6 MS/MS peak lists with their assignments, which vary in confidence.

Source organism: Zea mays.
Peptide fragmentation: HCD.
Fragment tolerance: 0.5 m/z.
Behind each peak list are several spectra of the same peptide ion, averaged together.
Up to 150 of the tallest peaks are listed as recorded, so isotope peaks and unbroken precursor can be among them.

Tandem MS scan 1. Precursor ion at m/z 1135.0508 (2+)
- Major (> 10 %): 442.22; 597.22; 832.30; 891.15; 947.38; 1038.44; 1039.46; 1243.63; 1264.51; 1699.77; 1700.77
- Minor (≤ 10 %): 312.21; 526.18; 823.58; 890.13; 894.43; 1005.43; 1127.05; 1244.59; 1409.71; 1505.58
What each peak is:
832.30 → y7
947.38 → y8
1264.51 → y11
1505.58 → y13
1699.77 → y15
1005.43 → b9
1409.71 → a13
1700.77 → y15 iso1
Putative IDs:
#1 KSQLLPPLQSDDDQEPSSRE - 0.90
Modifications: none; Molecular formula: C94H153N27O38; Calculated monoisotopic mass: 2268.0870 Da; Intensity explained: 59%

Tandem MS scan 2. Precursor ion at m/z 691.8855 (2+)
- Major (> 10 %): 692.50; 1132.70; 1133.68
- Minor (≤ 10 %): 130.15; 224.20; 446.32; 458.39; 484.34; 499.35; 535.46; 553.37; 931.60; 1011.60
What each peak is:
931.60 → y8
1132.70 → y10
553.37 → b5
130.15 → y1-NH3
499.35 → y4-H2O
535.46 → b5-H2O
1133.68 → y10 iso1
Putative IDs:
#1 IHNSTSLLQEIK - 0.90
Modifications: none; Molecular formula: C60H103N17O20; Calculated monoisotopic mass: 1381.7565 Da; Intensity explained: 52%

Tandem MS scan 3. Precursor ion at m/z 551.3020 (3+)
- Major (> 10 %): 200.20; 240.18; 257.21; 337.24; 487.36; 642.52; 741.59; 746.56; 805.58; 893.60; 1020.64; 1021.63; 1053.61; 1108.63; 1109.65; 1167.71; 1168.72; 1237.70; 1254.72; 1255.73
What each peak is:
642.52 → y5
805.58 → y6
1020.64 → y8
1167.71 → y9
1254.72 → y10
741.59 → y12^2+
1237.70 → y10-NH3
257.21 → a3
1021.63 → y8 iso1
1168.72 → y9 iso1
1255.73 → y10 iso1
Putative IDs:
#1 IGNLSFQSYRPNKK - 0.90
Modifications: none; Molecular formula: C74H118N22O21; Calculated monoisotopic mass: 1650.8842 Da; Intensity explained: 68%

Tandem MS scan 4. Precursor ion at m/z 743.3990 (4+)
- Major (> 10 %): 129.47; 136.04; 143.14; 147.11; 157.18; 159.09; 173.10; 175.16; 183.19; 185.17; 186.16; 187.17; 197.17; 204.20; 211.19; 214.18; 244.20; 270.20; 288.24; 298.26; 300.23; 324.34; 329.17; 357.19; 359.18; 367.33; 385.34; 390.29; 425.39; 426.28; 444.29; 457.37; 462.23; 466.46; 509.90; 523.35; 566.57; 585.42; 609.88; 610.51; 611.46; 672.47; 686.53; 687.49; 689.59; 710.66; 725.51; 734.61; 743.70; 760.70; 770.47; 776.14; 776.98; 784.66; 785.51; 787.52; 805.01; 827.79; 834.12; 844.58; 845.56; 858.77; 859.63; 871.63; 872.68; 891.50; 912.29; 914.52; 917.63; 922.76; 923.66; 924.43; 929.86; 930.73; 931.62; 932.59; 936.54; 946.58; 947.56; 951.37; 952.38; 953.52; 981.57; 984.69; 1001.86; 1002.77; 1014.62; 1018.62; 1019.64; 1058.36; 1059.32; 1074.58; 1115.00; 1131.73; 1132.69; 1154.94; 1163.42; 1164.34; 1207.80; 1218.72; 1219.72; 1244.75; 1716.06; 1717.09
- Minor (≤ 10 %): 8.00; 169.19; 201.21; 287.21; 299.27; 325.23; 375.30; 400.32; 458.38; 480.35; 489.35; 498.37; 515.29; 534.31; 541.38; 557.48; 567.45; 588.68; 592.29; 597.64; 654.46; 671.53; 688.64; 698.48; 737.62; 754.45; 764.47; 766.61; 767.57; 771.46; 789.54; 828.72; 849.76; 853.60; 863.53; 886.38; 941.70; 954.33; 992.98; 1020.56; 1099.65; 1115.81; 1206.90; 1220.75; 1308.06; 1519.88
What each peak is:
147.11 → y1
244.20 → y2
400.32 → y3
457.37 → y4
585.42 → y5
686.53 → y6
787.52 → y7
844.58 → y8
931.62 → y9
466.46 → y9^2+
1018.62 → y10
509.90 → y10^2+
1131.73 → y11
566.57 → y11^2+
1218.72 → y12
1519.88 → y15
760.70 → y15^2+
1716.06 → y17
858.77 → y17^2+
922.76 → y18^2+
951.37 → y19^2+
1001.86 → y20^2+
1058.36 → y21^2+
1115.00 → y22^2+
1163.42 → y23^2+
776.14 → y23^3+
1206.90 → y24^2+
1308.06 → y26^2+
891.50 → y27^3+
929.86 → y28^3+
953.52 → y29^3+
185.17 → b2
300.23 → b3
357.19 → b4
770.47 → y7-NH3
157.18 → a2
444.29 → a5
1099.65 → a12
458.38 → y4 iso1
845.56 → y8 iso1
932.59 → y9 iso1
1019.64 → y10 iso1
1132.69 → y11 iso1
1219.72 → y12 iso1
1717.09 → y17 iso1
Putative IDs:
#1 IADGDSSPLLTGKPVTSLSLSSGTTQGRPK - 0.99
Modifications: none; Molecular formula: C126H216N36O46; Calculated monoisotopic mass: 2969.5669 Da; Intensity explained: 51%

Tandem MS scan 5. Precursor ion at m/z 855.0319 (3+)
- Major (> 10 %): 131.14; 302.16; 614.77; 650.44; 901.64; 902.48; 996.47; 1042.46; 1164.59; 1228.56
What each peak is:
1228.56 → y11
614.77 → y11^2+
650.44 → y12^2+
901.64 → y17^2+
1042.46 → y9-H2O
Putative IDs:
#1 GASAETEDADMADAPAPAPM[+15.9949]EEDKK - 0.60

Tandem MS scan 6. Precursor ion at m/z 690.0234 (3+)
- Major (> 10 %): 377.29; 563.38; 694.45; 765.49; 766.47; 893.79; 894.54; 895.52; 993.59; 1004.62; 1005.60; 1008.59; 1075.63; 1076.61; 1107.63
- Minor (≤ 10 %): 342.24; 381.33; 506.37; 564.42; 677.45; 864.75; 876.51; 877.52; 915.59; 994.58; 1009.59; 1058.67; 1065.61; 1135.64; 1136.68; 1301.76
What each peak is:
377.29 → y3
563.38 → y5
1004.62 → y9
1075.63 → y10
694.45 → b6
765.49 → b7
894.54 → b8
993.59 → b9
1135.64 → b11
915.59 → y8-H2O
1058.67 → y10-NH3
677.45 → b6-NH3
876.51 → b8-H2O
1107.63 → a11
564.42 → y5 iso1
766.47 → b7 iso1
895.52 → b8 iso1
994.58 → b9 iso1
1005.60 → y9 iso1
1076.61 → y10 iso1
1136.68 → b11 iso1
Putative IDs:
#1 HVEQSLAEVAAQIESVTEK - 0.90
Modifications: none; Molecular formula: C88H146N24O33; Calculated monoisotopic mass: 2067.0484 Da; Intensity explained: 87%